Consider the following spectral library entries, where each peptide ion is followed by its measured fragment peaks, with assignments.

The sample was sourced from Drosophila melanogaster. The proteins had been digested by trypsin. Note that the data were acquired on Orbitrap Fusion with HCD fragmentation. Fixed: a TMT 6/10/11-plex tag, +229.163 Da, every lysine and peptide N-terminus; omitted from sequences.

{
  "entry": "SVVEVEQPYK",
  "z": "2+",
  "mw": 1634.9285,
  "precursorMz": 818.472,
  "MZ": [1480.818,1478.812,1477.812,1463.797,1461.792,1460.794,1406.774,1319.744,1260.668,1220.674,1121.605,1103.594,1097.605,1000.552,992.563,982.542,972.557,893.494,889.520,876.476,875.484,872.494,871.506,858.457,854.483,844.499,809.965,809.467,764.451,747.424,746.441,743.451,725.440,715.456,644.382,643.378,636.392,635.390,626.372,618.381,616.387,592.305,590.296,549.324,539.339,515.339,487.344,481.275,479.264,478.266,457.229,416.271,415.287,415.268,407.229,398.260,388.276,386.260,376.276,375.272,370.265,357.177,340.151,330.270,328.187,317.202,316.198,313.244,301.207,299.192,289.207,287.192,258.108,248.181,240.098,233.128,230.170,229.167,229.118,219.147,201.124,199.144,188.160,186.153,176.160,175.156,173.150],
  "h": [8,10,4,2,2,1,3,3,2,8,11,3,1,33,13,2,8,18,14,1,4,45,1,1,2,7,5,4,13,18,7,33,1,7,79,2,100,3,2,2,12,1,2,2,9,36,9,3,4,3,1,49,2,1,1,5,22,2,40,1,2,2,1,1,4,41,1,1,1,3,11,2,2,3,1,2,63,2,5,1,2,1,5,3,4,2,3],
  "ann": ["","","","","","","","y9","b9","y8","y7","y7-H2O","b8","b7","y6","b7-H2O","a7","y5","","","y5-H2O","b6","","","b6-H2O","a6","precursor-NH3++","precursor-H2O++","y4","y4-NH3","y4-H2O","b5","b5-H2O","a5","b4","","y3","","b4-H2O","y3-H2O","a4","","","","y2","b3","a3","","","","internal VEVE","b2","","","","b2-H2O","a2","","y1","","","internal VEQ","","","internal VVE","b1","","","","","a1","","internal EQ","","internal EQ-H2O","","cleaved tag","","internal VE","","internal VE-CO","internal VV","","","","",""]
}
Posterior probability: 0.99

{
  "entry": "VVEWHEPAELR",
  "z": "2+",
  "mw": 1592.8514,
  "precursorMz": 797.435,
  "MZ": [1523.781,1439.742,1437.735,1436.734,1435.733,1420.713,1419.711,1365.699,1364.695,1307.667,1266.630,1265.627,1167.561,1166.559,1149.547,1038.519,1037.516,1028.558,1023.557,1009.530,997.547,981.536,880.488,867.469,854.411,852.493,852.404,851.439,789.427,783.456,743.429,730.410,724.887,715.434,714.378,712.420,696.367,681.299,665.701,665.365,665.306,654.337,643.325,601.367,589.313,585.335,582.231,568.309,557.349,553.795,552.257,529.355,525.303,505.269,471.312,453.188,443.318,440.747,435.177,434.238,428.307,426.750,417.245,411.224,409.172,400.312,383.229,382.208,376.275,372.244,344.249,344.213,329.238,328.254,324.145,301.243,301.207,298.139,288.203,273.212,271.176,267.109,249.098,248.181,243.134,239.114,230.170,201.087,188.160,186.153,176.160,175.156,175.119,173.150,169.097,159.133,159.092,158.092,156.113,141.102],
  "h": [9,24,27,24,9,6,5,7,4,3,24,18,12,11,3,22,20,3,3,19,18,7,19,7,4,9,4,16,3,2,30,7,3,12,11,5,3,7,3,3,3,3,10,6,3,70,3,13,60,5,4,9,4,10,26,11,6,7,2,3,26,8,4,7,3,7,3,3,6,19,3,3,50,3,6,36,8,18,54,5,8,10,3,10,2,3,100,4,7,5,5,3,37,4,8,3,4,8,3,2],
  "ann": ["","","","","","","","","","","y10 13C","y10","y9 13C","y9","","y8 13C","y8","","","b6","","a6","b5","","","a5","","y7","","","b4","","","a4","y6","","y6-H2O","","","","","","","","b8++","y5","internal EWHE","y5-NH3","b3","b7++","internal VEWH","a3","","b6++","","internal EWH","","b5++","internal EWH-H2O","","b2","","y3","internal PAEL","","a2","","","","","","","b1","","internal WH","a1","","internal EPA","y2","","y2-NH3","internal HE","internal HE-H2O","","internal EL","internal HE-CO","cleaved tag","internal AE","","","","","y1","","internal PA","","imm(W)","y1-NH3","","internal PA-CO"]
}
Posterior probability: 0.99

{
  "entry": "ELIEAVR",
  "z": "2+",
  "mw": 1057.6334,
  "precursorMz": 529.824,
  "MZ": [929.511,901.514,900.516,884.530,883.489,856.535,829.479,822.394,811.468,785.461,768.343,767.450,757.466,739.457,721.917,717.325,714.424,713.421,707.919,700.436,686.428,686.393,685.336,675.425,672.383,671.882,663.377,658.385,652.423,637.303,628.334,607.861,598.856,587.351,587.324,585.381,576.356,564.345,557.387,550.348,539.339,520.819,515.339,514.811,508.813,505.318,500.814,487.308,474.267,472.297,457.240,447.313,444.302,430.250,427.255,414.254,413.239,401.763,397.703,393.234,387.766,376.276,359.213,358.228,357.715,356.218,345.224,343.254,341.671,331.218,328.198,315.259,315.168,314.171,310.187,300.155,293.194,274.187,257.161,248.181,244.093,243.134,230.170,227.175,215.139,202.084,201.087,199.181,188.160,186.153,176.160,175.119,173.092,171.113,159.092,158.093,157.109,143.118,142.098,136.076],
  "h": [2,100,49,10,7,4,13,1,2,68,1,2,6,1,2,1,85,1,1,29,8,1,2,3,14,2,2,7,2,2,1,5,4,10,4,38,11,4,5,2,4,5,2,9,1,7,2,2,6,39,2,2,6,1,2,3,1,5,4,2,1,12,30,1,4,2,32,2,2,11,5,1,2,5,1,1,2,4,11,6,1,3,36,2,1,2,4,3,5,1,3,67,1,4,3,13,2,4,4,2],
  "ann": ["","","","b6","","a6","","","","b5","","b5-H2O","a5","","","","b4","","","y6","a4","","","","","","","","","","","","","y5","","b3","","","a3","","","precursor-H2O++","","","","","","","y4","b2","y4-NH3","","a2","","internal LIEA","","internal IEAV","","","","","","b1","","","internal LIE","y3","","","a1","y3-NH3","","","internal IEA","","internal EAV","","y2","y2-NH3","","","internal IE","cleaved tag","internal LI","internal IE-CO","","internal EA","internal LI-CO","","","","y1","internal EA-CO","internal AV","","y1-NH3","y1-H2O","internal AV-CO","",""]
}
Posterior probability: 0.99